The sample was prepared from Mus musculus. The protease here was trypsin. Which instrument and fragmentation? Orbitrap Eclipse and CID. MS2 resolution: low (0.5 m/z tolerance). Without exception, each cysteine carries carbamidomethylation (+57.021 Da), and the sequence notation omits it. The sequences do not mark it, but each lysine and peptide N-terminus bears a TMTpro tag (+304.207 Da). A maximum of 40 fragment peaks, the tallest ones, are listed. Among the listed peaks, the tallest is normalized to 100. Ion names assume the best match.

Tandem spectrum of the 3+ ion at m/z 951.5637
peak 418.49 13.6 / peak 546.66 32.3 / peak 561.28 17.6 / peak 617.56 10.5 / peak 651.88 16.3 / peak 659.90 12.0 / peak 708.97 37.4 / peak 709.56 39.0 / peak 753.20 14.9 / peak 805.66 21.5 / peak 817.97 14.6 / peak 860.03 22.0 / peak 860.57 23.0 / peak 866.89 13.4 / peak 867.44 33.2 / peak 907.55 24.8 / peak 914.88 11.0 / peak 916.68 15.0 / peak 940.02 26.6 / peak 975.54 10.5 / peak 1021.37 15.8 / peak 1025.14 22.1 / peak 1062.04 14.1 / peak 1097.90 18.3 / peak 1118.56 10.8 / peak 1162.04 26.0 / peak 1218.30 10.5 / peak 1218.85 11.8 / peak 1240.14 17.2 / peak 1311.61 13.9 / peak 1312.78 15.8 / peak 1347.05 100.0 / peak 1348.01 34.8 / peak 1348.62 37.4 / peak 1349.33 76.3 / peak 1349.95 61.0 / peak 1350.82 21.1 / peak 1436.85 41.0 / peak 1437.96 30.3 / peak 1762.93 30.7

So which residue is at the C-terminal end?
Arginine, written R.

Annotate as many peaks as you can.
617.56 = y5, 1021.37 = y8, 1349.95 = y11, 1436.85 = y12, 1097.90 = y16++, 1162.04 = y17++, 1218.30 = y18++, 418.49 = b1, 546.66 = b4++, 651.88 = b6++, 708.97 = b7++, 860.03 = b10++, 916.68 = b11++, 1062.04 = b13++, 1118.56 = b14++, 1240.14 = b16++, 907.55 = b11-H2O++, 1350.82 = y11 isotope, 1437.96 = y12 isotope

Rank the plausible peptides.
LLQKPLDSQSIYQLIEISR
Reliability: 0.99

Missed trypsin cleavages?
None.

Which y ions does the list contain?
y5, y8, y11, y12, y16, y17 and y18.

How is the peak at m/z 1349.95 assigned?
The signal at m/z 1349.95 is annotated y11: the last 11 residues (QSIYQLIEISR), charge 1+.